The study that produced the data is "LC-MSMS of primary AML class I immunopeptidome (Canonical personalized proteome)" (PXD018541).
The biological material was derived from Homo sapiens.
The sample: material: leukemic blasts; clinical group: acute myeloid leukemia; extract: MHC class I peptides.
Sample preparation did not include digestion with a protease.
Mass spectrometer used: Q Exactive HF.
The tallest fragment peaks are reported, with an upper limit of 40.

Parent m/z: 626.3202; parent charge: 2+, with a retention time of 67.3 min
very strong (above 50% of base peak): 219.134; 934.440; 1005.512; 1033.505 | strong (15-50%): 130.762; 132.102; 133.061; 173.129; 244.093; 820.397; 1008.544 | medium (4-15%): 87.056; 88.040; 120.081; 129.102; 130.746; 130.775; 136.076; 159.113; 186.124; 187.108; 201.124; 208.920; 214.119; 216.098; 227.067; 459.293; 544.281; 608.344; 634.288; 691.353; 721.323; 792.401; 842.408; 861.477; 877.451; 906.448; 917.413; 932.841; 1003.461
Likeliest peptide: DQFSRSVNVSL, 99%
Mods: none | Chemical formula: C53H86N16O19 | Precursor mass error: +0.3 ppm | Bond coverage: 8 of 10 | Source protein: PALM2-AKAP2 fusion protein (PALM2AKAP2, Q9Y2D5) | Protein positions: 687-697 | Taxon: Homo sapiens | Precursor neutral mass: 1250.626 Da
Assigned peaks: y1 = 132.102, y2 = 219.134, y8 = 861.477, y9 = 1008.544, b2 = 244.093, b5 = 634.288, b6 = 721.323, b7 = 820.397, b8 = 934.440, b9 = 1033.505, y2-H2O = 201.124, b2-NH3 = 227.067, b8-NH3 = 917.413, a1 = 88.040, a2 = 216.098, a7 = 792.401, a8 = 906.448, a9 = 1005.512, SV-CO internal = 159.113, VN-CO internal = 186.124, SV internal = 187.108, VN internal = 214.119, imm N = 87.056, imm F = 120.081